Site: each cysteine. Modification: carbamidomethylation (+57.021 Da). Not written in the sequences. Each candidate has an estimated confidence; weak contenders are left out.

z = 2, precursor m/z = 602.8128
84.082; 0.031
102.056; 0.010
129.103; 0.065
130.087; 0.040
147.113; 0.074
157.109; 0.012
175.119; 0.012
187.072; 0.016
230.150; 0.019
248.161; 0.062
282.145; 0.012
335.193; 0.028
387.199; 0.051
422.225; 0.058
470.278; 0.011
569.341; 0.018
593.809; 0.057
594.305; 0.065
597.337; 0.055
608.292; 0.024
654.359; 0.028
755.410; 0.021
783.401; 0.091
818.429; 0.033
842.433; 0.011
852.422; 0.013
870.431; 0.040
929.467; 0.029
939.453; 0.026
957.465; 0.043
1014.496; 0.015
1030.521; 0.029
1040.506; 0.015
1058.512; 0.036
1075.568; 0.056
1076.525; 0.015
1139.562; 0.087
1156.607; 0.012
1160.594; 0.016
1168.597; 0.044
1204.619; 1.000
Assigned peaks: y1 +K = 147.113, y2 +T = 248.161, y3 +S = 335.193, y4 +S = 422.225, y6 +GE = 608.292, y8 +PI = 818.429, b3 +RTE = 387.199, b5 +PI = 597.337, b6 +G = 654.359, b7 +E = 783.401, b8 +S = 870.431, b9 +S = 957.465, b10 +T = 1058.512, y1-H2O = 129.103, y1-NH3 = 130.087, y2-H2O = 230.150, y9-H2O = 929.467, b8-H2O = 852.422, b9-H2O = 939.453, b10-H2O = 1040.506, a5 = 569.341, a7 = 755.410, a8 = 842.433, a10 = 1030.521, precursor-H2O^2 = 593.809, precursor-NH3^2 = 594.305, precursor = 1204.619, imm. K-NH3 = 84.082, imm. E = 102.056
Matches:
1. RTEPIGESSTK (prob. 0.99)
Formula: C49H85N15O20 | Monoisotopic mass: 1203.6095 Da | Mass error: +1.3 ppm | Matched intensity: 87% | Protein match: Uncharacterized protein (SMACR_06292, A0A8S8ZWH9) | Observed mass: 1203.611 Da | Order not shown by the fragments: R1-E3, P4-I5

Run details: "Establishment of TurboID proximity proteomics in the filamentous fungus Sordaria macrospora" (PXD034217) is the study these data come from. Sample organism: Sordaria macrospora. Conditions of this sample: material: mycelium; medium: Sordaria Westergaard's medium with 50 nM biotin and 40 mg/L arginine; time: 4 days growth; treatment: biotin boost 10 µM, 30 min; extract: biotin affinity purification (Strep-Tactin). Digest: trypsin. Instrument: Q Exactive HF. These are deconvoluted peaks, so an ion of higher charge, the precursor included, can appear at its 1+ m/z.